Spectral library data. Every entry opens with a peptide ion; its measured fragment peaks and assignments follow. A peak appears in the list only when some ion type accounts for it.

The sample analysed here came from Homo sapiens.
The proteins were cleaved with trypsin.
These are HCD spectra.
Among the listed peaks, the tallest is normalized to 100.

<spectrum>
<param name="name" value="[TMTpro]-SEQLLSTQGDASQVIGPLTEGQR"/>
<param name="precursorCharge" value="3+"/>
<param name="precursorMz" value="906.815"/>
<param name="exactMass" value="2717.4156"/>
<mz_array>857.446 762.433 875.518 971.533 970.531 649.349 800.424 360.199 962.550 175.119 1069.599 367.234 1285.691 216.098 521.291 590.289 734.438 305.216 301.114 1284.687 230.114 1046.593 944.541 1045.587 1063.601 155.081 392.249 1198.664 1363.707 402.162 841.429 840.423 212.103 489.242 1197.659 186.087 783.398 315.167</mz_array>
<intensity_array>100.00 88.09 83.94 73.63 70.07 68.46 36.89 25.46 24.30 23.99 19.31 17.91 17.22 16.43 16.10 13.93 13.89 13.70 12.54 11.59 11.09 11.09 11.05 8.58 8.34 8.12 8.10 8.07 7.71 7.48 7.44 7.42 6.88 6.79 6.56 6.51 6.25 6.09</intensity_array>
<label>"y8" "b4" "b5" "y9 13C" "y9" "b3" "y7" "y3" "b6" "y1" "y10" "VIGP internal" "y12 13C" "SQ internal" "b2" "y5" "a4" "cleaved tag" "QGD internal" "y12" "TQ internal" "b7-18 13C" "b6-18" "b7-18" "b7" "GP internal" "b1" "y11 13C" "b10" "TQGD internal" "y8-17 13C" "y8-17" "TQ-18 internal" "y4" "y11" "QG internal" "y7-17" "SQV internal"</label>
</spectrum>
Certainty: very strong, 99%

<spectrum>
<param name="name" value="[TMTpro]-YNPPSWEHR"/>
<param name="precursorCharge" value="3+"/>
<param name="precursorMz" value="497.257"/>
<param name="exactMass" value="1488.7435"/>
<mz_array>582.322 811.383 110.071 468.279 175.119 714.331 312.178 305.215 136.076 627.300 554.328 440.285 159.092 793.375 794.363 406.198 441.220 908.439 454.721 158.092 295.151 157.097 112.087 167.082 185.092 697.308</mz_array>
<intensity_array>100.00 74.76 55.13 55.08 48.63 41.67 40.01 30.40 26.78 20.48 19.79 19.29 12.07 11.18 10.38 9.94 9.66 9.34 8.45 7.73 7.29 5.49 4.83 4.57 4.35 4.06</intensity_array>
<label>"b2" "y6" "immonium H" "b1" "y1" "y5" "y2" "cleaved tag" "immonium Y" "y4" "a2" "a1" "immonium W" "y6-18" "y6-17" "y6(2+)" "y3" "y7" "y7(2+)" "y1-17" "y2-17" "PS-28 internal" "immonium R-17" "PS-18 internal" "PS internal" "y5-17"</label>
</spectrum>
Certainty: very strong, 99%

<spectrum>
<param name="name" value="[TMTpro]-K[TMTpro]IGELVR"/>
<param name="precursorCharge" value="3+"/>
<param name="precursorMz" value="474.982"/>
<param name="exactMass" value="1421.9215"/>
<mz_array>175.118 518.836 575.378 387.270 686.417 573.333 158.092 369.262 454.315 112.087 425.804 624.903 257.160 305.216 300.155 274.186 370.245</mz_array>
<intensity_array>100.00 71.05 43.55 34.23 19.72 15.87 14.63 13.23 12.53 9.86 9.19 8.56 7.51 7.29 6.54 6.51 5.47</intensity_array>
<label>"y1" "b4(2+)" "b5(2+)" "y3" "y6" "y5" "y1-17" "b1(2+)" "b3(2+)" "immonium R-17" "b2(2+)" "b6(2+)" "y2-17" "cleaved tag" "IGE internal" "y2" "y3-17"</label>
</spectrum>
Certainty: very strong, 99%

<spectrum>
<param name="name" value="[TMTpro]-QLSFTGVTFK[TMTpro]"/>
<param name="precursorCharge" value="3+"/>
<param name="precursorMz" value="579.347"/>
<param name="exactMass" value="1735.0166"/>
<mz_array>120.081 451.321 633.389 598.389 433.275 699.437 546.358 221.128 305.214 615.380 938.527 780.460 231.113 752.465 881.506 258.144 201.123 762.449 240.133 605.394 920.517 249.123 518.362 159.076 405.281</mz_array>
<intensity_array>100.00 81.26 36.67 33.66 32.72 29.73 28.83 21.56 18.37 17.42 16.16 12.22 7.89 7.83 6.58 6.23 5.86 5.65 4.38 4.16 4.16 4.07 3.43 3.25 2.96</intensity_array>
<label>"immonium F" "y1" "b3" "y2" "b1" "y3" "b2" "FT-28 internal" "cleaved tag" "b3-18" "b6" "b4" "FT-18 internal" "a4" "b5" "TGV internal" "LS internal" "b4-18" "TGV-18 internal" "a3" "b6-18" "FT internal" "a2" "TG internal" "a1"</label>
</spectrum>
Certainty: very strong, 99%